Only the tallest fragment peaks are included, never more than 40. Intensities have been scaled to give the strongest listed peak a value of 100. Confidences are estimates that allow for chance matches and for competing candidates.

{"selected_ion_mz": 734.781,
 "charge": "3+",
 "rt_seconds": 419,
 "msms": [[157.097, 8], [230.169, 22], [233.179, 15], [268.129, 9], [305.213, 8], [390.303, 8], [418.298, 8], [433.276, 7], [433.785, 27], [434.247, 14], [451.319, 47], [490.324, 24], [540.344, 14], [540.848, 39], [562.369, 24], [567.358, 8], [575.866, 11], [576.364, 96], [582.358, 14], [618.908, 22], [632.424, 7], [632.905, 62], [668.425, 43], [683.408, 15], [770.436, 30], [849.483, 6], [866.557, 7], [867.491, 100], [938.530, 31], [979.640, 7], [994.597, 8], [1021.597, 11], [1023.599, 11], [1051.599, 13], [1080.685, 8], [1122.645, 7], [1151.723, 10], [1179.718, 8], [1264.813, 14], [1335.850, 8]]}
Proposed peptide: [+304.2071]-K[+304.2071]EITALAPSTMK[+304.2071]
ID confidence: 99%
PTMs: a TMTpro tag on the N-terminus, a TMTpro tag on K1 and a TMTpro tag on K12; Formula: C80[13C]21H175N17[15N]6O27S; Bonds covered: 10 of 11; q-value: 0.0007; Termini: one end was not made by the enzyme; Residues whose order the peaks leave open: K1-E2
Assignments: 305.213: intact tag, 433.785: b(2)++, 434.247: y(5)++, 451.319: y(1), 490.324: b(3)++, 540.848: b(4)++, 567.358: b(5)-H2O++, 576.364: b(5)++, 582.358: y(2), 632.905: b(6)++, 668.425: b(7)++, 683.408: y(3), 770.436: y(4), 849.483: y(5)-H2O, 866.557: b(2), 867.491: y(5), 938.530: y(6), 979.640: b(3), 1051.599: y(7), 1080.685: b(4), 1122.645: y(8), 1151.723: b(5), 1264.813: b(6), 1335.850: b(7)

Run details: The sample was prepared from Homo sapiens. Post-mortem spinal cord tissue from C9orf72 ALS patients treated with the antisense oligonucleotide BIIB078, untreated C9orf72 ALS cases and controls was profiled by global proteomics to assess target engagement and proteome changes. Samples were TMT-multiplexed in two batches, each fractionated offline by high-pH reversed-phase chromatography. Proteins were digested with trypsin. The measurements used Orbitrap Astral as the mass spectrometer and HCD for fragmentation.